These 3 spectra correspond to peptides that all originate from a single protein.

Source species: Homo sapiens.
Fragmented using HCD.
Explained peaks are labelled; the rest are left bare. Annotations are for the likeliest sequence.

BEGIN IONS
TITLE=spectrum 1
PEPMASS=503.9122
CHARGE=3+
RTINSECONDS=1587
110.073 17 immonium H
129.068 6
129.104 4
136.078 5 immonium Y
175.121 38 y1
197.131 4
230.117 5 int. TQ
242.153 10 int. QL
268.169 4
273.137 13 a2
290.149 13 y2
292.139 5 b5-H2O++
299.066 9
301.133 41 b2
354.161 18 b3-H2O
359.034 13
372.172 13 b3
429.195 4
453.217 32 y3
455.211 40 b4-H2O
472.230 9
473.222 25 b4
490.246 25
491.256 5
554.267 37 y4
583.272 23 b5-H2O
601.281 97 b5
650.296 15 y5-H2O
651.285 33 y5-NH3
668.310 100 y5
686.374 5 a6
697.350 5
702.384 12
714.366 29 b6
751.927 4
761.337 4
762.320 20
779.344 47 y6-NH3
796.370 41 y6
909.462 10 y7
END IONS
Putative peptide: HYATQLQNTYDR [firm]

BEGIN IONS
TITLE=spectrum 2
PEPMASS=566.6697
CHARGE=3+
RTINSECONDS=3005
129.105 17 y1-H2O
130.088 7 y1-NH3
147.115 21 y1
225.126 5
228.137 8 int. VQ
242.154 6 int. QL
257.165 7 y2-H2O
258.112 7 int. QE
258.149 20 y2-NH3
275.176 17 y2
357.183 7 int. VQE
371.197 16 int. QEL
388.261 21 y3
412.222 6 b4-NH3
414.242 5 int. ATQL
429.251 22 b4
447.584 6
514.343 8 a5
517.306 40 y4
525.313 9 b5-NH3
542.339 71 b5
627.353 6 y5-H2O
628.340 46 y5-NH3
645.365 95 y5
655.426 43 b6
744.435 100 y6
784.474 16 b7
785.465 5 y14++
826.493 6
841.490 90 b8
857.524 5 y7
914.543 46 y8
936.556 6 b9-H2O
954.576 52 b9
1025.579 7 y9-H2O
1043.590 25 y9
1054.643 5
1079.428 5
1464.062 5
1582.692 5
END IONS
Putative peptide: KATQLLEGLVQELQK [firm]

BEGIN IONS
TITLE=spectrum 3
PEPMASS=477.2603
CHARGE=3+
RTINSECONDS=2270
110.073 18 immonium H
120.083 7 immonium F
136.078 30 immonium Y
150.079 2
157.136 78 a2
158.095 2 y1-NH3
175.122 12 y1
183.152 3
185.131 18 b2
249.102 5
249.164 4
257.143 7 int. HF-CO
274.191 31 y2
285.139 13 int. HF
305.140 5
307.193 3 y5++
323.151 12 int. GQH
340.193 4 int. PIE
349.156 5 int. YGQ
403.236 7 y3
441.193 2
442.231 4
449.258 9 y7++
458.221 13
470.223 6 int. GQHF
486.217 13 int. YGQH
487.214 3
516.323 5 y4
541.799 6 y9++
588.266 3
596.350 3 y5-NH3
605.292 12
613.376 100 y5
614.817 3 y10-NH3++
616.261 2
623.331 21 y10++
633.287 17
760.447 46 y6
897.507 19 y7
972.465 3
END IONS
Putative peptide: ALYGQHFPIEVR [firm]

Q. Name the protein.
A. Signal transducer and activator of transcription 5B (STAT5B, P51692).

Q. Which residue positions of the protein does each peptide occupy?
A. ALYGQHFPIEVR (20-31), KATQLLEGLVQELQK (56-70), HYATQLQNTYDR (89-100).

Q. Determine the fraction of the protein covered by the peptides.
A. 39 of 787 residues covered (5%).